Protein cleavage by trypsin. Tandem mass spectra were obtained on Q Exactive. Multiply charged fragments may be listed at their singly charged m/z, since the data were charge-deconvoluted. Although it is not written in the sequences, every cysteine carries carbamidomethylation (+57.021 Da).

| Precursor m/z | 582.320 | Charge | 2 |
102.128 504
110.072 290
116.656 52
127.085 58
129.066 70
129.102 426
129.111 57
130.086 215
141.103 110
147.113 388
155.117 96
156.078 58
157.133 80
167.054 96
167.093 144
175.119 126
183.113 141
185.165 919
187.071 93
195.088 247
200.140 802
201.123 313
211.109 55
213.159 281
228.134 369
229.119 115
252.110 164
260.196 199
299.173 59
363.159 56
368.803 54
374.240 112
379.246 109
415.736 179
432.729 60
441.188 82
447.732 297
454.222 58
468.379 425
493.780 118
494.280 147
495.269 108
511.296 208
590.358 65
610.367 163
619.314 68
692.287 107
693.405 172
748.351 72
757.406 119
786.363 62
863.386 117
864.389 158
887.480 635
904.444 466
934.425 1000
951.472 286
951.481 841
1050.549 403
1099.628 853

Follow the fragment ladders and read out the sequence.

With m/z 582.320 and charge 2+, the precursor has a neutral mass of 1162.625 Da.

Stepping through the y ions from the C-terminus, beginning from water plus a proton (19.018):
y1 147.113: +128.095 = K
y2 260.196: +113.083 = L/I
y3 374.240: +114.044 = N
y4 511.296: +137.056 = H
y5 610.367: +99.071 = V
y6 757.406: +147.039 = M(+15.99)
y8 951.481: +194.075 = possibly G + H (order not shown)
y9 1050.549: +99.068 = V
Difference between MH+ and the last y ion: 113.08 = L/I

b ladder as read from the N-terminus, with a proton (1.007) as the base:
b2 213.159: +212.152 = possibly L/I + V (order not shown)
b? 904.444: +691.285 = residues left unassigned
Between the last b ion and the whole peptide (MH+ - H2O): 241.18 = possibly K + L/I (order not shown)

These singly charged ions give only part of the sequence: LV{194.075}M[Oxidation]VHNLK. L is written for L/I.

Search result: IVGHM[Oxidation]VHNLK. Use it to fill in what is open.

194.075 = GH (calculated 194.080)
Whole peptide: calculated 1162.628 Da, measured 1162.625.

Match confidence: 0.99
Explained peaks:
- 147.11: y1
- 260.20: y2
- 374.24: y3
- 511.30: y4
- 610.37: y5
- 757.41: y6
- 447.73: y7++
- 951.48: y8
- 1050.55: y9
- 213.16: b2
- 904.44: b8
- 129.10: y1-H2O
- 130.09: y1-NH3
- 693.41: y6-CH4SO
- 415.74: y7-CH4SO++
- 887.48: y8-CH4SO
- 185.17: a2
- 441.19: internal-VGHM[Oxidation]
- 110.07: imm(H)